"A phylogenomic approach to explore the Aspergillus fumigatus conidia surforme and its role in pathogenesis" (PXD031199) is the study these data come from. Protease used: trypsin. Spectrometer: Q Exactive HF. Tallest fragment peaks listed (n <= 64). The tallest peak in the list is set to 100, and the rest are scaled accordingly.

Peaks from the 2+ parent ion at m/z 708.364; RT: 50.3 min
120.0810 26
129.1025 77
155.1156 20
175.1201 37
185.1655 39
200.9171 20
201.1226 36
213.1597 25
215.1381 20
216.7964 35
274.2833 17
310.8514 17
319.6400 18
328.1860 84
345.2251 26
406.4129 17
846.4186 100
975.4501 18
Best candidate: LVDLEPGTMDAVR
Chance of being right: 99%
Formula: C60H102N16O21S
Theoretical neutral mass: 1414.7126 Da
Share of listed intensity explained: 52%
Peptide ends: one end was not made by the enzyme
Matched peaks: 175.1201 (y1) | 185.1655 (a2) | 213.1597 (b2) | 328.1860 (b3) | 345.2251 (y3) | 846.4186 (y8) | 975.4501 (y9)